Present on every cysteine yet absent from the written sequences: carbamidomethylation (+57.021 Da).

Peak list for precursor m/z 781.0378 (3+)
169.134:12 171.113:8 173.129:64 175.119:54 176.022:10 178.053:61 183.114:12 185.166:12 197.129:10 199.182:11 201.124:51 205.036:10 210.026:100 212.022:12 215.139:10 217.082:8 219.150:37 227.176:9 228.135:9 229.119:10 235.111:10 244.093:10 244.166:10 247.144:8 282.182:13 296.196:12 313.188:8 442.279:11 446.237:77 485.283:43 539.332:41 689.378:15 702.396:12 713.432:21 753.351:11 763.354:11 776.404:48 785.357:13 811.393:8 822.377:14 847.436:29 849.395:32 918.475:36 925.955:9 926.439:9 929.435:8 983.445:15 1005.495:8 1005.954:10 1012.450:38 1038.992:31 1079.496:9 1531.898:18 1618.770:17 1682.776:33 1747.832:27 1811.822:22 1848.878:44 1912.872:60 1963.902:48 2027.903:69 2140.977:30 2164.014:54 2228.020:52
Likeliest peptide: ISLDTELTM(+15.99)VREDNFDGVDR (99%)
Modifications: oxidation on M9
Elemental formula: C97H157N27O38S
Theoretical neutral mass: 2340.0904 Da
Explained intensity: 46%
Species: Saccharomyces cerevisiae
Observed mass: 2340.092 Da
Order taken from the database: T8-D13, N14-D16, G17-D19
Peaks accounted for: a2 (173.129); y1 (175.119); b2-H2O (183.114); b2 (201.124); b3-H2O (296.196); y4 (446.237); y13-CH4SO 2+ (753.351); y13 2+ (785.357); y7 (822.377); y14 (1682.776); y15-CH4SO (1747.832); y15 (1811.822); y16-CH4SO (1848.878); y16 (1912.872); y17-CH4SO (1963.902); y17 (2027.903); y18 (2140.977); y19-CH4SO (2164.014); y19 (2228.020)

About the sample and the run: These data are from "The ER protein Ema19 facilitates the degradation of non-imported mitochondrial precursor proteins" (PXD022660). Organisms in this study: Chlamydomonas reinhardtii and Saccharomyces cerevisiae. Experimental condition: material: cell lysate; medium: full medium with 2% glucose; extract: GFP-Trap co-immunoprecipitation, on-bead tryptic digest. The protein sample was treated with trypsin for digestion. The mass spectrometer used for acquisition was Q Exactive HF. Fragments with a clear isotope pattern were recalculated as singly charged ions.